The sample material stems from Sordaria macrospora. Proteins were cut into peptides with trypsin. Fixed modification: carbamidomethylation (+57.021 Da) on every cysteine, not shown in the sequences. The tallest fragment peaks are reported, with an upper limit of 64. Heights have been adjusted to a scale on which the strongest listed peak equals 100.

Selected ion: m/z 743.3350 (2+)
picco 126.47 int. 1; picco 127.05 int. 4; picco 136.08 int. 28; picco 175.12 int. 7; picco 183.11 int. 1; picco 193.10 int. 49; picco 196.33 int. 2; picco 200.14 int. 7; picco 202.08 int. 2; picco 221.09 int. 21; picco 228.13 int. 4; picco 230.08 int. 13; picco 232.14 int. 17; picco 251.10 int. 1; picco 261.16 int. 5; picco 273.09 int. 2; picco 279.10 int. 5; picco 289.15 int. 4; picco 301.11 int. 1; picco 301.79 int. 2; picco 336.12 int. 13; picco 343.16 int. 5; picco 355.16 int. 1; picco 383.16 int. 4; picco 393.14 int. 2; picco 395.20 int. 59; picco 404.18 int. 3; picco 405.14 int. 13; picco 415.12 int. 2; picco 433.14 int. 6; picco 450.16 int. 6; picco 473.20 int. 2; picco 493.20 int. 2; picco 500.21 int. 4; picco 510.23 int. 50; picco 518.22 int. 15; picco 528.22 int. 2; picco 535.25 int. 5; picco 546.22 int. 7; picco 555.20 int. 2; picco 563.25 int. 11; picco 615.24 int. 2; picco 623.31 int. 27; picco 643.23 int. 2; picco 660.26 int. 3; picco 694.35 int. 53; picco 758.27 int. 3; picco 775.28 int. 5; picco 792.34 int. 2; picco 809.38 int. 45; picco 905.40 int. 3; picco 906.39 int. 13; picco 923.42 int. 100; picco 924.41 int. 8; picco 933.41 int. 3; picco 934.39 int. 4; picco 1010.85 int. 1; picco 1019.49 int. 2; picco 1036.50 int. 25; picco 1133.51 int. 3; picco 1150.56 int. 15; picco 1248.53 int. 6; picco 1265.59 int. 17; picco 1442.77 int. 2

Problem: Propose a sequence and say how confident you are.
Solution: GYDNLNDAIDYGR
Chance of being right: 99%

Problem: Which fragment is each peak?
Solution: 136.08 [immonium Y], 175.12 [y1], 193.10 [a2], 200.14 [internal-NL-28], 202.08 [internal-DN-28], 221.09 [b2], 228.13 [internal-NL], 230.08 [internal-DN], 232.14 [y2], 251.10 [internal-YD-28], 279.10 [internal-YD], 301.11 [internal-NDA], 336.12 [b3], 343.16 [internal-DNL], 393.14 [internal-YDN], 395.20 [y3], 433.14 [b4-17], 450.16 [b4], 493.20 [y4-17], 510.23 [y4], 535.25 [a5], 546.22 [b5-17], 563.25 [b5], 623.31 [y5], 660.26 [b6-17], 694.35 [y6], 775.28 [b7-17], 809.38 [y7], 906.39 [y8-17], 923.42 [y8], 1019.49 [y9-17], 1036.50 [y9], 1133.51 [y10-17]

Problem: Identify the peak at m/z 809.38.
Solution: The ion at m/z 809.38 is y7, corresponding to the last 7 residues (DAIDYGR), charge 1+.

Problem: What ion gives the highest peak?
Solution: The annotation at m/z 923.42 is y8, which stands for the last 8 residues (NDAIDYGR), charge 1+.